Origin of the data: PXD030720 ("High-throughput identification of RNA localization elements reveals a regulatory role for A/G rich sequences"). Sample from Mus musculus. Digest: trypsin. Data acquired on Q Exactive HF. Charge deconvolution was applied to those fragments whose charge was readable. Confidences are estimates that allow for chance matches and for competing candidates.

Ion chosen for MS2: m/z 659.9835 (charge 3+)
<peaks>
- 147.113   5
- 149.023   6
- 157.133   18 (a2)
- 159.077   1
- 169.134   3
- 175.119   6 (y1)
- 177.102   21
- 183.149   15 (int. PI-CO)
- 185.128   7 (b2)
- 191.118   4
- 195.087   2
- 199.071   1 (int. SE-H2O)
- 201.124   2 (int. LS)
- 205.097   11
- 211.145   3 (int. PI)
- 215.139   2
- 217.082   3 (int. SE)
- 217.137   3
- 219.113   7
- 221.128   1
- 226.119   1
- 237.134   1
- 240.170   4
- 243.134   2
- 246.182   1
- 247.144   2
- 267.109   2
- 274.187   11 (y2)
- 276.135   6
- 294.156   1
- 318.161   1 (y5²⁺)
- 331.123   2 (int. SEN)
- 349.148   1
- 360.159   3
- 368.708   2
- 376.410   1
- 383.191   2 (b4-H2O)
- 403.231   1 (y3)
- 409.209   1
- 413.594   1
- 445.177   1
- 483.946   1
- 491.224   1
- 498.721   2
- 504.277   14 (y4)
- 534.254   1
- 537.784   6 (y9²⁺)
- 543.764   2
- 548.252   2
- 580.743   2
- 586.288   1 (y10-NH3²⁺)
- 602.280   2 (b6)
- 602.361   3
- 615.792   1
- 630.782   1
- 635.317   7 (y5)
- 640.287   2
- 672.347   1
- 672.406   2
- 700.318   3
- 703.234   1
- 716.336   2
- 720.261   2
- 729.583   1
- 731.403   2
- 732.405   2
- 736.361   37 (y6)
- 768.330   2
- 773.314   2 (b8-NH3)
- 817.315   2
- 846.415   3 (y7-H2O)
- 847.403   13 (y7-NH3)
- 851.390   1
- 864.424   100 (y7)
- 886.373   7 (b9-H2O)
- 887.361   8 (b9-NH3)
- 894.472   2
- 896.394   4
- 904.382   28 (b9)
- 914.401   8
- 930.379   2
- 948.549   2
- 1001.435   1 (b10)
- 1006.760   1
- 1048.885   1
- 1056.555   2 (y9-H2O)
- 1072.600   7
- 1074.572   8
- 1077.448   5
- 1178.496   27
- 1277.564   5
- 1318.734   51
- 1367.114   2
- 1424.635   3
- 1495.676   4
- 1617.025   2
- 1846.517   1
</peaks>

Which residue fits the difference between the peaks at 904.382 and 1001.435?
Here the gap is 97.053, a match for proline (P) with its residue mass of 97.053.

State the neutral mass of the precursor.
Using (m/z − 1.00728) × 3, the mass is 1976.929 Da.

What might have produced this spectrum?
ALSENSGMNPIQTMTEVR
Match confidence: 99%

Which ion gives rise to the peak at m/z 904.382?
m/z 904.382 is due to b9, that is, the first 9 residues (ALSENSGMN), charge 1+.

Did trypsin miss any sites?
No missed cleavages.